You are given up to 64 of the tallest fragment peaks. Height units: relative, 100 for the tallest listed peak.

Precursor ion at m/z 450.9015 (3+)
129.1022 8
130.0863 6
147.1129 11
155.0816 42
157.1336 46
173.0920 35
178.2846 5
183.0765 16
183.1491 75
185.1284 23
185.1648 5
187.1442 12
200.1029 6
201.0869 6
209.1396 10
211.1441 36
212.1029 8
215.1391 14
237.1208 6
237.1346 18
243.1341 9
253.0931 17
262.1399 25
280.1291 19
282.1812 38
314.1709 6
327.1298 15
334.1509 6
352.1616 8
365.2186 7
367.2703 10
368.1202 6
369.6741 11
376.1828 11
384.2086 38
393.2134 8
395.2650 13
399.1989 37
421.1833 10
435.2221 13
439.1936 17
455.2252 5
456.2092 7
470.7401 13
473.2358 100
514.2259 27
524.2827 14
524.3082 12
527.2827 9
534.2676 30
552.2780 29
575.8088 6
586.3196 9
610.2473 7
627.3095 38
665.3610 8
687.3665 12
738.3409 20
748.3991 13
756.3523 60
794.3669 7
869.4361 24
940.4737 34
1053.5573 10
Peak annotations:
- 147.1129: y1
- 262.1399: y2
- 399.1989: y3
- 200.1029: y3++
- 514.2259: y4
- 627.3095: y5
- 756.3523: y6
- 869.4361: y7
- 435.2221: y7++
- 940.4737: y8
- 470.7401: y8++
- 1053.5573: y9
- 527.2827: y9++
- 575.8088: y10++
- 384.2086: y10+++
- 201.0869: b2
- 129.1022: y1-H2O
- 130.0863: y1-NH3
- 738.3409: y6-H2O
- 369.6741: y6-H2O++
- 183.0765: b2-H2O
- 280.1291: b3-H2O
- 393.2134: b4-H2O
- 173.0920: a2
- 282.1812: int. APL
- 314.1709: int. AIE
- 368.1202: int. DHD
- 395.2650: int. PLAI
- 524.3082: int. PLAIE
Peptide call: EAPLAIELDHDK, probability 0.99
Chemical formula: C59H95N15O21
Monoisotopic mass: 1349.6827 Da
Error: -0.0 ppm
Share of listed intensity explained: 46%
Taxon: Escherichia coli
Precursor neutral mass: 1349.683 Da
Stretches of unproven order: E1-A2

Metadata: Taxonomy: Escherichia coli. Sample conditions: run type: fraction series; strain: K12; material: affinity pull-down eluate from cell lysate; genotype: SPA-tagged nusG; treatment: anti-FLAG pull-down, bait NusG; extract: sulfo-SDA crosslinked tryptic peptides, peptide size exclusion fraction; fraction: SEC fraction 10. Protease for the digest: trypsin. Instrument used: Orbitrap Fusion Lumos.